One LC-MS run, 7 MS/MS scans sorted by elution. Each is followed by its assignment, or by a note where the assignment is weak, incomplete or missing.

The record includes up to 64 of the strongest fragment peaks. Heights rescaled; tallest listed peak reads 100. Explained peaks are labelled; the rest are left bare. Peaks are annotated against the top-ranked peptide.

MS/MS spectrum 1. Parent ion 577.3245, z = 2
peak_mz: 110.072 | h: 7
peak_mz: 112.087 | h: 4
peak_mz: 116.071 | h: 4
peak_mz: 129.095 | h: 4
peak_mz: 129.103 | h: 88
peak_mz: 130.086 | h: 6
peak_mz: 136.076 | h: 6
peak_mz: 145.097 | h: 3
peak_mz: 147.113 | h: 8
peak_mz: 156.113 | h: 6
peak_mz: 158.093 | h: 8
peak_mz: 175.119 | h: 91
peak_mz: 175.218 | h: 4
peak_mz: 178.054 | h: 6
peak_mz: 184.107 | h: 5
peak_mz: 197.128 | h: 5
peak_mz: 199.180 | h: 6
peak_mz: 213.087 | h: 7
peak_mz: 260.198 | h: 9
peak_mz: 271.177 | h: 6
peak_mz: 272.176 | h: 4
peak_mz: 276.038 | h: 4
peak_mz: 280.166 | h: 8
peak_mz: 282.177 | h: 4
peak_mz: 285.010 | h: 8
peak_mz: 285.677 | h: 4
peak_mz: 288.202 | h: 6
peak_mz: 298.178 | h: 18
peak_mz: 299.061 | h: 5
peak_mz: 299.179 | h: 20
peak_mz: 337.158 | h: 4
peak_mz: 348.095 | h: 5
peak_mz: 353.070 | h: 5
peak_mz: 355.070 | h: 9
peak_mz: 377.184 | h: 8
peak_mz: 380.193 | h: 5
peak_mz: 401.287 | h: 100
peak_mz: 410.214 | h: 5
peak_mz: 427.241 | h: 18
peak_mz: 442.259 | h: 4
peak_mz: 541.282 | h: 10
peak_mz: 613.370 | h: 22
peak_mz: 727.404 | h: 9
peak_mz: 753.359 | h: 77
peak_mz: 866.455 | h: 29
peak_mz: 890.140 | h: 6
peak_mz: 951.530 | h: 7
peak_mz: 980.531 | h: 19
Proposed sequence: unassigned
Neutral mass: 1152.634 Da

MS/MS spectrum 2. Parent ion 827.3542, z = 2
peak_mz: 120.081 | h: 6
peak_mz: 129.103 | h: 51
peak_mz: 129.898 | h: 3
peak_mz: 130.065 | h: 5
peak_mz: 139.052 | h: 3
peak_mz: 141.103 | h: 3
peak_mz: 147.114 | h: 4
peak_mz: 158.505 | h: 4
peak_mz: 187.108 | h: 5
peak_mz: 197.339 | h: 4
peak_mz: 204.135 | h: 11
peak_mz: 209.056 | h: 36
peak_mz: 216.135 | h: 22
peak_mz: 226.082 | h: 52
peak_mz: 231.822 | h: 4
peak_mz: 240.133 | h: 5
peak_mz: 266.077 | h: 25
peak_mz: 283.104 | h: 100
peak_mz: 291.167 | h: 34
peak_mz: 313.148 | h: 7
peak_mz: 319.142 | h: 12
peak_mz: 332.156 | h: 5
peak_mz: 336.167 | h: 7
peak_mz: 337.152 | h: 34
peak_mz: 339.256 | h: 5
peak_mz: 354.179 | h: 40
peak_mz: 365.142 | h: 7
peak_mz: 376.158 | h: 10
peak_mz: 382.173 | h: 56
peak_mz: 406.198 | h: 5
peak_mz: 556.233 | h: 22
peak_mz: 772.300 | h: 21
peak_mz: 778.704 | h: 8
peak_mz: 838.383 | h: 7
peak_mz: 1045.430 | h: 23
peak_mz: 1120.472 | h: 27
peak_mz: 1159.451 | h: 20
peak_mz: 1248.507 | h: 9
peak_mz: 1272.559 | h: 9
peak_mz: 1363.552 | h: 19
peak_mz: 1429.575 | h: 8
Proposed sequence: none found
Neutral mass: 1652.694 Da

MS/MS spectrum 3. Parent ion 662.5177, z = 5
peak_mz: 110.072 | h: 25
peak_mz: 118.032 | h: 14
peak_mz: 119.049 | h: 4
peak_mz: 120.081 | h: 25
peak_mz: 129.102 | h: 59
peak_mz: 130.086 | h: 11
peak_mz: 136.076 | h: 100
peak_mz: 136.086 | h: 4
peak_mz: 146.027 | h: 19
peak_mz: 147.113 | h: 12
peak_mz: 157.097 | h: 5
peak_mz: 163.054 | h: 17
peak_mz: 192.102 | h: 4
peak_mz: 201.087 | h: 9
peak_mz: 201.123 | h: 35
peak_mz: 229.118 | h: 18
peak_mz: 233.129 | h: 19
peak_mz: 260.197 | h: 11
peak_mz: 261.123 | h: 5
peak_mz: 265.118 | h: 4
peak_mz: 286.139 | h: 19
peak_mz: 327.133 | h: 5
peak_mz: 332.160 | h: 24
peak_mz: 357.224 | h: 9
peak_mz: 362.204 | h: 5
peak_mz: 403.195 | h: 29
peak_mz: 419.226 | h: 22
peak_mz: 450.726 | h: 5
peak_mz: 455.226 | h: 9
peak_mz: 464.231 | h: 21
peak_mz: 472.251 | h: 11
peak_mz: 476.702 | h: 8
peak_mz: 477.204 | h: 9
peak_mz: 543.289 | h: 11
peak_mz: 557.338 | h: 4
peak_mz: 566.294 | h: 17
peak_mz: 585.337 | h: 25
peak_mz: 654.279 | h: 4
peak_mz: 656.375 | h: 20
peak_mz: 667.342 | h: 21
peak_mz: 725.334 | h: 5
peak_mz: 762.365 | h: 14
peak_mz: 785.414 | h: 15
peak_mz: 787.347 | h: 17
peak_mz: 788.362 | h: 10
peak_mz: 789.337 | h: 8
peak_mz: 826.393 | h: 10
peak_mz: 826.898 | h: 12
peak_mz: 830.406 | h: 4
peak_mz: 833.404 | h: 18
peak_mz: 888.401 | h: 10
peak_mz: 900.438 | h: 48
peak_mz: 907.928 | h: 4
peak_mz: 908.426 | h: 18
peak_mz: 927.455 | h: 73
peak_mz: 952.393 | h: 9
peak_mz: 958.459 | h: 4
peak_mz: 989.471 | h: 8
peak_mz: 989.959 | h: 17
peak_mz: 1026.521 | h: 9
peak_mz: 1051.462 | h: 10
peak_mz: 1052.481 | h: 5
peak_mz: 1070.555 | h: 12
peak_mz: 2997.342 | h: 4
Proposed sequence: no confident match
Neutral mass: 3307.552 Da

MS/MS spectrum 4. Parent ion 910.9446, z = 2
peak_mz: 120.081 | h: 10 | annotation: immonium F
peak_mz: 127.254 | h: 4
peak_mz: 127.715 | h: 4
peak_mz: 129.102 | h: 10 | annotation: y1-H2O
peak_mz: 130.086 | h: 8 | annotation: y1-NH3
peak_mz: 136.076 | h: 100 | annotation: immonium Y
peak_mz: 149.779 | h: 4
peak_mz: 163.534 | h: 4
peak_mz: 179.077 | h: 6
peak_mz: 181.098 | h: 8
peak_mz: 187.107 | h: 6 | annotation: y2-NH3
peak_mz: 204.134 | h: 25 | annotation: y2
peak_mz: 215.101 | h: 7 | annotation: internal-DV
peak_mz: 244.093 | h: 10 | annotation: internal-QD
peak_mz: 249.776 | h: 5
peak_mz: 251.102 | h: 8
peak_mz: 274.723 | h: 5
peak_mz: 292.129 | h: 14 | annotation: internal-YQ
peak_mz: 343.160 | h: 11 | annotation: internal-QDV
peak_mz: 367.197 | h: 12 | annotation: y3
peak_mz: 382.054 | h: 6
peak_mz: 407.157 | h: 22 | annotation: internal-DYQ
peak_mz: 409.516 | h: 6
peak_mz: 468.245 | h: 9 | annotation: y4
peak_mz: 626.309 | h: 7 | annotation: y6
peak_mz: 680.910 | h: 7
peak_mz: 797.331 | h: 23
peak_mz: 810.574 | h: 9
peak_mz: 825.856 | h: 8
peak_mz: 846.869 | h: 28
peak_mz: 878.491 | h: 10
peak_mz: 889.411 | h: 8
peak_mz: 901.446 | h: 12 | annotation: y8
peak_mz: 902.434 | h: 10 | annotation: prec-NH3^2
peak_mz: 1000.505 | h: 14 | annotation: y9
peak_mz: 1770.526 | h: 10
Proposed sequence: SDYQDVIVFQSATYGK
Confidence: 0.85
Elemental formula: C82H121N19O28
Monoisotopic mass: 1819.8628 Da
Neutral mass: 1819.875 Da

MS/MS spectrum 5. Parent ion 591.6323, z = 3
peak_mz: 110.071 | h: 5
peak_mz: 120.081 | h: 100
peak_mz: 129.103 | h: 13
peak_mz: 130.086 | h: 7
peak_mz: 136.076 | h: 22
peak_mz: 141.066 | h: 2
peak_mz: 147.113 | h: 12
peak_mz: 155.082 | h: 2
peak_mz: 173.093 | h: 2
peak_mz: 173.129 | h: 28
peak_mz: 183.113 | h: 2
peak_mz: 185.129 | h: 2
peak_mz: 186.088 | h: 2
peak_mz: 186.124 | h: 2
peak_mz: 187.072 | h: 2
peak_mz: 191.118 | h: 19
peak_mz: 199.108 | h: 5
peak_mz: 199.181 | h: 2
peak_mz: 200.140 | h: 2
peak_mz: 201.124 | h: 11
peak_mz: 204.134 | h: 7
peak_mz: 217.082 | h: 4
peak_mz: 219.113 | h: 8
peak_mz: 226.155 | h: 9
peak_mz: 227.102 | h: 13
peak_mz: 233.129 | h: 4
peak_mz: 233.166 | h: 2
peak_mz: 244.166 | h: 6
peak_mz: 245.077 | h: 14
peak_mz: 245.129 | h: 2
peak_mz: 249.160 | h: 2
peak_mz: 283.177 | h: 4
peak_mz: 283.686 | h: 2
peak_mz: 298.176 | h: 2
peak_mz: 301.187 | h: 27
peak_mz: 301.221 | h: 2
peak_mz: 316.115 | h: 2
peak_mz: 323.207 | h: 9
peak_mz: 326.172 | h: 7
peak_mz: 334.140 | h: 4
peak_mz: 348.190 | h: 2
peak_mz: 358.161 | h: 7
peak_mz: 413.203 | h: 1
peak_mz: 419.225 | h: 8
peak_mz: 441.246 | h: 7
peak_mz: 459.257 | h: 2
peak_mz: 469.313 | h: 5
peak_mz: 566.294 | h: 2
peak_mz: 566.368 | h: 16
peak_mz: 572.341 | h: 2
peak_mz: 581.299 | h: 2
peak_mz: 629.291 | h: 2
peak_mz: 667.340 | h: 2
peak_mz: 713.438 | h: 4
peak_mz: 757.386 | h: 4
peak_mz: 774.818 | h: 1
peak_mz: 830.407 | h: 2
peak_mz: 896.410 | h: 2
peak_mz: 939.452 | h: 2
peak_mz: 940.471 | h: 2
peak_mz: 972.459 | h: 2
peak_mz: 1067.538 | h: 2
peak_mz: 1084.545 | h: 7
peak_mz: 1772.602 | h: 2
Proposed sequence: unassigned
Neutral mass: 1771.875 Da

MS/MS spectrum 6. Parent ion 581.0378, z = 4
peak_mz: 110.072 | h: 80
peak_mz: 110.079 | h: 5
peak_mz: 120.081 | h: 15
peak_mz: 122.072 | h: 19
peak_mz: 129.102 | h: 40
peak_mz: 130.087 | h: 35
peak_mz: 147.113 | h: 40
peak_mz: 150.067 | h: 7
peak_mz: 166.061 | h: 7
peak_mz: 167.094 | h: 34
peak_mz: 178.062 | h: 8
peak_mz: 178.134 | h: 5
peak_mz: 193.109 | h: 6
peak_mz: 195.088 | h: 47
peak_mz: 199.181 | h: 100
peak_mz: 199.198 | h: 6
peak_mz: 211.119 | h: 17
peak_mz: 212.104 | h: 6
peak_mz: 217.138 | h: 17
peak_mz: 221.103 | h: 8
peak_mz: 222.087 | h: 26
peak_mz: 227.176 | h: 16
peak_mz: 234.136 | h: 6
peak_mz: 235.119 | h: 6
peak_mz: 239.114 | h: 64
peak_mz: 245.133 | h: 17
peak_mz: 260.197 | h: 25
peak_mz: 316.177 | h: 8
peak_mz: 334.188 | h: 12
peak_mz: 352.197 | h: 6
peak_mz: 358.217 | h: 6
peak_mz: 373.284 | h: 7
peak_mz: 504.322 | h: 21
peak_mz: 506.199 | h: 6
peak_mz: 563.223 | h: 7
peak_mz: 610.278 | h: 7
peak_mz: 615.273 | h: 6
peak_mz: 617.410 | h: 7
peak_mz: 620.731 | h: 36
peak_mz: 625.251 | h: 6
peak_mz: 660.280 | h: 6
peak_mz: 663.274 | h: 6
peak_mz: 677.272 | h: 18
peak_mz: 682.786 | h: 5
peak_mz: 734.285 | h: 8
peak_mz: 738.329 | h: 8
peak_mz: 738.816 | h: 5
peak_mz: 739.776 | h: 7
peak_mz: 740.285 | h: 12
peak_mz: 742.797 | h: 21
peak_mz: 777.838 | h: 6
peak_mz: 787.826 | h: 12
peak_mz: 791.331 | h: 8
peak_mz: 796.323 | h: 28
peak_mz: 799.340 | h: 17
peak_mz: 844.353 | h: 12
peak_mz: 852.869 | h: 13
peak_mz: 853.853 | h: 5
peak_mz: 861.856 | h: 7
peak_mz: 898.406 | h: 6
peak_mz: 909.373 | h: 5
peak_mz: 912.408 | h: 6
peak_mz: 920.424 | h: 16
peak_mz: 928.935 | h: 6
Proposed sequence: none found
Neutral mass: 2320.122 Da

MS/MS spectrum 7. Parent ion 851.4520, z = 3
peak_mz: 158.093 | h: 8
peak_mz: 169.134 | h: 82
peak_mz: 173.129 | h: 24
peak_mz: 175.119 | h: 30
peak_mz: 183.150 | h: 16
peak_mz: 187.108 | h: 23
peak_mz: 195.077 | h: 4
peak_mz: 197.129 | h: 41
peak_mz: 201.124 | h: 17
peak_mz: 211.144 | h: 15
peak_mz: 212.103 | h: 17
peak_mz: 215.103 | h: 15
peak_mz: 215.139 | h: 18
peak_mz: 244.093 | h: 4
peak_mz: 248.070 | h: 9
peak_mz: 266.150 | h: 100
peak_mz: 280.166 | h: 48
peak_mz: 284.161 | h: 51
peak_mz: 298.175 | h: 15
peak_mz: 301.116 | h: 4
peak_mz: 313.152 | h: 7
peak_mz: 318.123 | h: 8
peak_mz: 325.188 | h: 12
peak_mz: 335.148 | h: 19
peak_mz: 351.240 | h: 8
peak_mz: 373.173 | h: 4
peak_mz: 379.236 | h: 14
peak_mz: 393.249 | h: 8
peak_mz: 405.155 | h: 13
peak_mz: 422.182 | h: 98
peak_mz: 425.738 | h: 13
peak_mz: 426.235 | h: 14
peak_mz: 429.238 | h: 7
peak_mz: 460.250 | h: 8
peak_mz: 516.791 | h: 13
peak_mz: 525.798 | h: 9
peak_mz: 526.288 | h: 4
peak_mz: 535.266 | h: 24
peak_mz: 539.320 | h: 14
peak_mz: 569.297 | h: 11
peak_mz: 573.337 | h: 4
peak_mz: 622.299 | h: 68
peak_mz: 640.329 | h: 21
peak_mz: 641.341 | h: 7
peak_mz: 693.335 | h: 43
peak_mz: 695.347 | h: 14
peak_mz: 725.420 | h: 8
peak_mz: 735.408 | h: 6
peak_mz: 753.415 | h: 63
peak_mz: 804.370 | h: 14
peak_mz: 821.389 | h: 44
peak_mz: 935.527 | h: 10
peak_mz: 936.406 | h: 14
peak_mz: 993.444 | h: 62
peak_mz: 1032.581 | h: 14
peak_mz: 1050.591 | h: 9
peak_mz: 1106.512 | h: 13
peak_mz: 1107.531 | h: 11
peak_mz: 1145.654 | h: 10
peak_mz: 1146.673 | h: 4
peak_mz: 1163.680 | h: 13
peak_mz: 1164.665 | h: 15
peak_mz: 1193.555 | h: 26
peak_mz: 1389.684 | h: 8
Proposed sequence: unassigned
Neutral mass: 2551.334 Da

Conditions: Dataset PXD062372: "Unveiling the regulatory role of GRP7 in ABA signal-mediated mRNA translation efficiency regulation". Sample origin: Arabidopsis thaliana. Conditions of this sample: material: seedlings, 3 days old; strain: Col-0; genotype: pACTIN2::FLAG-eL18y transgenic; extract: anti-FLAG immunoprecipitate; method: in-gel digest, nanoLC-MS/MS Q Exactive. The proteins were cleaved with trypsin. Which fragmentation method? HCD.